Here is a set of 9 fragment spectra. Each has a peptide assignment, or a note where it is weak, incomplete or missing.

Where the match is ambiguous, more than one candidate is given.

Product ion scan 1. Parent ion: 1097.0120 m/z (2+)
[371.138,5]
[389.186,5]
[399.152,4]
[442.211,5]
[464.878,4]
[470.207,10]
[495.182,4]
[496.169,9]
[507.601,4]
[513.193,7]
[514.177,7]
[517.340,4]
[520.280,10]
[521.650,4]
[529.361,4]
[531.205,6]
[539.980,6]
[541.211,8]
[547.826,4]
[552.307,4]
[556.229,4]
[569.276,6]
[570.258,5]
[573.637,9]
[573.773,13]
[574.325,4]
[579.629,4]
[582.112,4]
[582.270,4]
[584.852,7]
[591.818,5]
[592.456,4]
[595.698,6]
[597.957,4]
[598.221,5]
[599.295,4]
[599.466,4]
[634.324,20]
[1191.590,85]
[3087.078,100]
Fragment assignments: 520.280 (y4), 634.324 (y5 +N), 1191.590 (y11), 531.205 (b5), 389.186 (y3-H2O), 399.152 (b4-NH3), 513.193 (b5-H2O), 514.177 (b5-NH3)
Ranked matches:
- NTAEDLKDDAQGAMVNLEMK (tentative)

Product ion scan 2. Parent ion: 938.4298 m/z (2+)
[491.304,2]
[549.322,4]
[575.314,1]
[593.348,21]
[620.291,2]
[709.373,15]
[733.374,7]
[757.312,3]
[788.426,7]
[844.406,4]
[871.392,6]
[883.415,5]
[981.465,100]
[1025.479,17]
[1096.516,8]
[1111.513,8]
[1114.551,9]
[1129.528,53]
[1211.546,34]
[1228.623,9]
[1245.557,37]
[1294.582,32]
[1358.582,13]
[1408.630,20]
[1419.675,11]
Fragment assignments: 620.291 (y5), 733.374 (y6 +L), 1025.479 (y8 +YE), 1096.516 (y9 +A), 1211.546 (y10 +D), 1358.582 (y11 +M(ox)), 844.406 (y7-H2O), 1294.582 (y11-CH4SO)
Ranked matches:
- FGEALM(ox)DAYELEESQK (fairly confident)
From protein: Spore coat protein, manganese catalase (cotD, Q181Y5)

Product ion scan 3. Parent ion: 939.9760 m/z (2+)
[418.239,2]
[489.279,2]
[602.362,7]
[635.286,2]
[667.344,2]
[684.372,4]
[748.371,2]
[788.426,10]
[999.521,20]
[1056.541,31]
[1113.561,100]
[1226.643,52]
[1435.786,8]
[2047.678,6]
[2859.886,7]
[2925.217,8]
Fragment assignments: 418.239 (y4), 489.279 (y5 +A), 602.362 (y6 +L), 788.426 (y8 +GE), 999.521 (y10 +PN), 1056.541 (y11 +G), 1113.561 (y12 +G), 1226.643 (y13 +L), 635.286 (b5-H2O), 748.371 (b6-H2O)
Ranked matches:
- YIM(ox)TQLGGPNGELAAATR (fairly confident)
From protein: Spore-coat protein, manganese catalase (cotCB, Q189E4)

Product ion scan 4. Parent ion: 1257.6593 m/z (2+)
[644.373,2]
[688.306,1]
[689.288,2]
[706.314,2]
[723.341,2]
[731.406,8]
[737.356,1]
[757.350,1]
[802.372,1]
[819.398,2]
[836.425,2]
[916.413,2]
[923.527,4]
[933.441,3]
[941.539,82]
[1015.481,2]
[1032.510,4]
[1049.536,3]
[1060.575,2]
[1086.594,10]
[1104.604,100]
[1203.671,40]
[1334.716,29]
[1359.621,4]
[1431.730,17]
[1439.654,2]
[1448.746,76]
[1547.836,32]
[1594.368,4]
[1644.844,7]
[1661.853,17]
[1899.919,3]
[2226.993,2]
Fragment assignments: 644.373 (y6), 731.406 (y7 +S), 941.539 (y9 +PI), 1104.604 (y10 +Y), 1203.671 (y11 +V), 1334.716 (y12 +M), 1448.746 (y13 +N), 1547.836 (y14 +V), 1661.853 (y15 +N), 923.527 (y9-H2O), 1086.594 (y10-H2O), 1431.730 (y13-NH3), 1644.844 (y15-NH3), 723.341 (b7-NH3), 836.425 (b8-NH3), 1049.536 (b10-NH3)
Ranked matches:
- VNLNANNLNVNMVYPISSTAPIR (fairly confident)
From protein: Staygreen protein domain-containing protein (CD630_36130, Q181L4)

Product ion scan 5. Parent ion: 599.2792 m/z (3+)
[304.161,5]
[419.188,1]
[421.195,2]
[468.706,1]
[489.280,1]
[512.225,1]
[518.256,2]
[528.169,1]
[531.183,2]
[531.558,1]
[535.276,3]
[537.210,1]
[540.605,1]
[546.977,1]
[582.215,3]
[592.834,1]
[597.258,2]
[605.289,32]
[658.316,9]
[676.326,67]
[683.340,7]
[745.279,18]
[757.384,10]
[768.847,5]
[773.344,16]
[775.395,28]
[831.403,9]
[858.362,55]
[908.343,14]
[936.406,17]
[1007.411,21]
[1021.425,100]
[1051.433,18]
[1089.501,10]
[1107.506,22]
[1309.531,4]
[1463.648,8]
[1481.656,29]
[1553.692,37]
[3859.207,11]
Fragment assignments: 304.161 (y2 +ER), 419.188 (y3 +D), 518.256 (y4 +V), 605.289 (y5 +S), 676.326 (y6 +A), 775.395 (y7 +V), 531.183 (b4), 745.279 (b6 +VD), 858.362 (b7 +I), 1021.425 (b8 +Y), 658.316 (y6-H2O), 757.384 (y7-H2O)
Ranked matches:
- YHDDVDIYVASVDER (confident)
From protein: Uracil phosphoribosyltransferase (upp, Q180X8)

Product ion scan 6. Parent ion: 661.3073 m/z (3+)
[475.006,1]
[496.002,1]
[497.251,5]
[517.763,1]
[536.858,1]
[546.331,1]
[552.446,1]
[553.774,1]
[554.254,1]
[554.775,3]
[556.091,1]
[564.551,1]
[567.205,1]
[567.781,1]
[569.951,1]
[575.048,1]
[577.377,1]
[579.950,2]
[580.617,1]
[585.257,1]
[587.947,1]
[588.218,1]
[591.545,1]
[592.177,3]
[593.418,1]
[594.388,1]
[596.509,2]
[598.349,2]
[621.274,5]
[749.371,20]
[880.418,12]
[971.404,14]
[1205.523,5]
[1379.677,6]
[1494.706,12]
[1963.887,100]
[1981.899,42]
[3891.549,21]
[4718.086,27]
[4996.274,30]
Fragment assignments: 621.274 (y5), 749.371 (y6 +K), 880.418 (y7 +M), 497.251 (y8++ +L), 1379.677 (y12), 1494.706 (y13 +D), 579.950 (y15+++ +DK), 971.404 (b9-H2O), 1981.899 (p)
Ranked matches:
- EDDKDVTADLMKEESEK (fairly confident)
From protein: DUF4342 domain-containing protein (CD630_24340, Q182C1)

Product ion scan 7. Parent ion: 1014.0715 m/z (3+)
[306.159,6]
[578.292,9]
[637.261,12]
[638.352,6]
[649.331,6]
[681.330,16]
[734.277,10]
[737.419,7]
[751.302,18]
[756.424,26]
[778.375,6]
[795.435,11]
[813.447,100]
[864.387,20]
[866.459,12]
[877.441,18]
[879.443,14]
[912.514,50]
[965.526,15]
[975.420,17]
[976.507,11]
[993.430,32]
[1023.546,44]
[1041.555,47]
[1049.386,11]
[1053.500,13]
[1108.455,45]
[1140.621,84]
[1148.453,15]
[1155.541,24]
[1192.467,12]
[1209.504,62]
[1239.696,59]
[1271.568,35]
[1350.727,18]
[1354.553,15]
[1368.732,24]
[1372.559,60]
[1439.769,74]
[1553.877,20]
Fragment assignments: 306.159 (y2 +MR), 637.261 (y5 +SED), 751.302 (y6 +N), 864.387 (y7 +I), 993.430 (y8 +E), 1108.455 (y9 +D), 1209.504 (y10 +T), 1372.559 (y11 +Y), 734.277 (y6-NH3), 975.420 (y8-H2O), 1192.467 (y10-NH3), 1354.553 (y11-H2O)
Ranked matches:
- MMNQPM(ox)STMNEEEVYTDEINSEDMR (doubtful)
- MMNQPMSTM(ox)NEEEVYTDEINSEDMR (doubtful)
- MM(ox)NQPMSTMNEEEVYTDEINSEDMR (doubtful)
- M(ox)MNQPMSTMNEEEVYTDEINSEDMR (doubtful)
From protein: Exosporium cysteine rich protein (CdeC, Q18AS2)

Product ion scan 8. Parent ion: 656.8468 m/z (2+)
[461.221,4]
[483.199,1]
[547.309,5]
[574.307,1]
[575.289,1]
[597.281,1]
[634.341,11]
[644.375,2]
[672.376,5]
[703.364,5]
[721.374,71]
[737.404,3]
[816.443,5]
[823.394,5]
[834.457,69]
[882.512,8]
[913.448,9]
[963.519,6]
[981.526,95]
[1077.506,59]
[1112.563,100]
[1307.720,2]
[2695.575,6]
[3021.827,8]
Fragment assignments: 547.309 (y5), 634.341 (y6 +S), 721.374 (y7 +S), 834.457 (y8 +I), 981.526 (y9 +F), 1112.563 (y10 +M), 703.364 (y7-H2O), 816.443 (y8-H2O), 963.519 (y9-H2O), 461.221 (b4-H2O), 574.307 (b5-H2O)
Ranked matches:
- SIMFISSGIETK (confident)
From protein: Peptidase, M16 family (CD630_26610, Q182Z5)

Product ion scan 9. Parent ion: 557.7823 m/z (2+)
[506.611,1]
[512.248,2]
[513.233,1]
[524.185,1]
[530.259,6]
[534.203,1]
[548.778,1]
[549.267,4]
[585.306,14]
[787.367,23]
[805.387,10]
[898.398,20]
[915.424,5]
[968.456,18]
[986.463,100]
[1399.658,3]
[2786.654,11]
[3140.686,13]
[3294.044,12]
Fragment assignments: 585.306 (y4), 787.367 (y6 +SD), 915.424 (y7 +Q), 986.463 (y8 +A), 530.259 (b5), 805.387 (b7 +FQ), 968.456 (b8 +Y), 898.398 (y7-NH3), 512.248 (b5-H2O), 513.233 (b5-NH3), 548.778 (p-H2O++), 549.267 (p-NH3++)
Ranked matches:
- KAQSDFQYK (confident)
From protein: Trehalose-6-phosphate hydrolase (treA, Q184S7)

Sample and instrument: Organism(s): Clostridioides difficile 630. Proteolytic enzyme: trypsin.